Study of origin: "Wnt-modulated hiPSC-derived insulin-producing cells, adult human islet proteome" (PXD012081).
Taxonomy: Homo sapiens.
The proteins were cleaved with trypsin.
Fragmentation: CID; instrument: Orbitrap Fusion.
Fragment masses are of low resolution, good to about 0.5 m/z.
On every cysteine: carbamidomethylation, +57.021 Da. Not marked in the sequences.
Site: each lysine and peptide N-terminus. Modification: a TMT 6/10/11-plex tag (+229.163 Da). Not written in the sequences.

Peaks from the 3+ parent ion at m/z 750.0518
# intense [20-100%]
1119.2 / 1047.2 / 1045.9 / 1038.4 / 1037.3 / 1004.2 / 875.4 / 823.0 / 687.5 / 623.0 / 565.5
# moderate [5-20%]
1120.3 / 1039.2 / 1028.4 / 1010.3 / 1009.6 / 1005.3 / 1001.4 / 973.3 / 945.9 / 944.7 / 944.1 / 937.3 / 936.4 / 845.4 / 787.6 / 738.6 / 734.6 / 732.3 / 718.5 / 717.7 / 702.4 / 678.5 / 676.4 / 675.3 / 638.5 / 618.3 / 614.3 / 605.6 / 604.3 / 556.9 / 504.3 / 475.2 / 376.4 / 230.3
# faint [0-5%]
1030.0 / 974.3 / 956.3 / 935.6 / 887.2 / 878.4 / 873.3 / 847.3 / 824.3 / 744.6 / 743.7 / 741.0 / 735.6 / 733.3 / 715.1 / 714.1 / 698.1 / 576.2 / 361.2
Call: MNEAAEEDRQLNNQK - secure
Modifications: only the fixed ones
Backbone bonds with an ion: 13 of 14
Protein: Protein IWS1 homolog (IWS1, Q96ST2)
Explained peaks: y7++ (565.5), y8++ (623.0), y12++ (823.0), b8+ (1119.2), y9++ (687.5), b6+ (875.4), b7+ (1004.2), b4+ (675.3), b3+ (604.3), b9++ (638.5), y4+ (732.3), y14++ (944.7), y6+ (973.3), b8+ iso1 (1120.3), y11++ (787.6), y5+ (845.4), y1+ (376.4), y3+ (618.3), y2+ (504.3), b7+ iso1 (1005.3), b10++ (702.4), b2+ (475.2), b4+ iso1 (676.4), b1+ (361.2), a3+ (576.2), y4+ iso1 (733.3), y6+ iso1 (974.3)